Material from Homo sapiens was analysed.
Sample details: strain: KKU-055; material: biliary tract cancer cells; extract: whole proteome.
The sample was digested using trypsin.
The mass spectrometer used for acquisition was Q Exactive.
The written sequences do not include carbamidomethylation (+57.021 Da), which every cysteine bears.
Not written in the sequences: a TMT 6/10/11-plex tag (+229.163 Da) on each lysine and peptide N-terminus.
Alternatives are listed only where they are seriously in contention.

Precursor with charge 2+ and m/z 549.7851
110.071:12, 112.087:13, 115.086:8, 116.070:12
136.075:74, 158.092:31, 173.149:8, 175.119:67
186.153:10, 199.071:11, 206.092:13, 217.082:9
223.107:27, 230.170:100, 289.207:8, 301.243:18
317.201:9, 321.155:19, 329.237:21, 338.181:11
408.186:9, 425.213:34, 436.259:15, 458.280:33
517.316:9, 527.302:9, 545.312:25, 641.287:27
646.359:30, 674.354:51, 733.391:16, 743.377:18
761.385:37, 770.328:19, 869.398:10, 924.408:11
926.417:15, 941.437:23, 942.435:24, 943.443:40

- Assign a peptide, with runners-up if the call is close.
  VESESYR
Match confidence: 99%
Also possible: none

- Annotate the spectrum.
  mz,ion
112.09,imm(R-NH3)
136.08,imm(Y)
158.09,y1-NH3
175.12,y1
199.07,int ES-H2O
217.08,int ES
230.17,tag ion
301.24,a1
321.16,y2-NH3
329.24,b1
338.18,y2
408.19,y3-NH3
425.21,y3
458.28,b2
517.32,a3
527.30,b3-H2O
545.31,b3
641.29,y5
646.36,a4
674.35,b4
733.39,a5
743.38,b5-H2O
761.39,b5
770.33,y6

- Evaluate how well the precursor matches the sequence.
  Computed m/z 549.7851, giving 0.0 ppm error.

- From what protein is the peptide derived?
  Enolase-phosphatase E1 (ENOPH1, Q9UHY7), residues 188 to 194.